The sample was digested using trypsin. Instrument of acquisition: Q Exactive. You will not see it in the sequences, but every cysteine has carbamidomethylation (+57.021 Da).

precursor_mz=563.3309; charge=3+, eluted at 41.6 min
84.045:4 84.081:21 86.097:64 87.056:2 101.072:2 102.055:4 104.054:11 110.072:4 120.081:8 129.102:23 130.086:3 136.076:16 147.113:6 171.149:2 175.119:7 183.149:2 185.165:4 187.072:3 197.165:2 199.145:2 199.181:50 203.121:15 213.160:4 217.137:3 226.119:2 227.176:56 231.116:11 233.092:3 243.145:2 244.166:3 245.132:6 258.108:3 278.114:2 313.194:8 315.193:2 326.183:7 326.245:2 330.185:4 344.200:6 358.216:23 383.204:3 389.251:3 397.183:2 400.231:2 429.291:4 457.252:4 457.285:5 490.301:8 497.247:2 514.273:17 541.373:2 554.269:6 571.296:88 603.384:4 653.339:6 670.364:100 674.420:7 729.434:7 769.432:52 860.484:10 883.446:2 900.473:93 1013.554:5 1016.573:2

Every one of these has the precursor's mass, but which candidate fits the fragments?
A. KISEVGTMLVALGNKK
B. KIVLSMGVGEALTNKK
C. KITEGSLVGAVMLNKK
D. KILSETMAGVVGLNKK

Answer B: KIVLSMGVGEALTNKK. Matches (b and y ions) = 2 for A, 9 for B, 2 for C and 3 for D.

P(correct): 0.99
Assignments: 84.05 immonium E-H2O | 84.08 immonium K-NH3 | 86.10 immonium L/I | 87.06 immonium N | 102.06 immonium E | 104.05 immonium M | 129.10 y1-H2O | 130.09 y1-NH3 | 147.11 y1 | 389.25 y3 | 490.30 y4 | 541.37 b5 | 603.38 y5 | 674.42 y6 | 729.43 b7 | 860.48 y8 | 1016.57 y10
Probably co-isolated: IIMVVGGGGPAR, 2+, precursor 563.82. Ions: 175.12 y1 | 227.18 b2 | 358.22 b3 | 400.23 y4 | 457.25 y5 | 457.29 b4 | 514.27 y6 | 571.30 y7 | 670.36 y8 | 769.43 y9 | 900.47 y10 | 1013.55 y11